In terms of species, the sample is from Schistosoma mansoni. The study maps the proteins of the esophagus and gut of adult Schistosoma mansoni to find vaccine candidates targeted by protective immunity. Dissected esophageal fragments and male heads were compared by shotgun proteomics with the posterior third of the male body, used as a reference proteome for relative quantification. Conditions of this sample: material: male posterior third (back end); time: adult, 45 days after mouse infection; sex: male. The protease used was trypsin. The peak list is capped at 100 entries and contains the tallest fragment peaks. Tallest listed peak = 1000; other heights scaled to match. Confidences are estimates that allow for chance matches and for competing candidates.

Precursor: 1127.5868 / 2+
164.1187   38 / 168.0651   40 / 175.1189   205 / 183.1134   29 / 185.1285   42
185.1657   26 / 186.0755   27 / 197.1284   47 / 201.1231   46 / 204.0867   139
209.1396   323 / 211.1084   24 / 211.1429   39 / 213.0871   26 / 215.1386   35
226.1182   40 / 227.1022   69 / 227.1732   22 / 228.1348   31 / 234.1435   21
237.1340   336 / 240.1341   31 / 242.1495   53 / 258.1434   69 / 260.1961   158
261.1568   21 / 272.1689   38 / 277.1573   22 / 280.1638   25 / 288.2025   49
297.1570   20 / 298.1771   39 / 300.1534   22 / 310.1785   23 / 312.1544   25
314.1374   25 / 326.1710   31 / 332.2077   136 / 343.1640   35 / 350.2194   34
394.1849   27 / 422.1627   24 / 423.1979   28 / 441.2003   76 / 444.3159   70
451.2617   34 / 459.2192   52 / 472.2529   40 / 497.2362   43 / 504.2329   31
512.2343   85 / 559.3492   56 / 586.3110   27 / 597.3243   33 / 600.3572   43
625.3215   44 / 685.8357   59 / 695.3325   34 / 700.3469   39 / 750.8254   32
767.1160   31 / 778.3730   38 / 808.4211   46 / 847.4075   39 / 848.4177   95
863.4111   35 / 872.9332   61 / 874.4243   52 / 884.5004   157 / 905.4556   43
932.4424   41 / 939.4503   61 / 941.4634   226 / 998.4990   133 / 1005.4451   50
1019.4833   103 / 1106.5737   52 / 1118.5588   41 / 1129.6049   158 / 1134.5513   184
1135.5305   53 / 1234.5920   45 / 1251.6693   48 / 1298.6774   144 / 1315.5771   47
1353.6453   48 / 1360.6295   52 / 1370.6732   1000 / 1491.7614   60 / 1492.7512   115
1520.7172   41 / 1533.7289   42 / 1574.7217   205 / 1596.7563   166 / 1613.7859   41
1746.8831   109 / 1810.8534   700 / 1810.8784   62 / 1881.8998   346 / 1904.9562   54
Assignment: HVLTGYGERLEDPEVDAILK 99%
Elemental formula: C100H160N26O33; Mass error: -2.2 ppm; Share of listed intensity explained: 53%; Backbone bonds with an ion: 10 of 19; Precursor neutral mass: 2253.159 Da; Order not shown by the fragments: H1-V2, Y6-D12, P13-E14, L19-K20
Peak annotations:
185.13: int. AI
197.13: int. LT-H2O
209.14: a(2)
213.09: int. DP
215.14: int. LT
227.10: int. PE
227.17: int. IL
237.13: b(2)
260.20: y(2)
300.15: int. DAI
326.17: int. PEV
332.21: b(3)-H2O
350.22: b(3)
441.20: int. DPEV
444.32: y(4)
451.26: b(4)
512.23: int. PEVDA
559.35: y(5)
625.32: int. PEVDAI
685.84: b(12) 2+
848.42: b(15) 2+
884.50: y(8)
932.44: b(17)-H2O 2+
1353.65: b(12)-NH3
1370.67: b(12)
1596.76: b(14)
1746.88: y(15)
1810.85: b(16)
1881.90: b(17)
1904.96: y(17)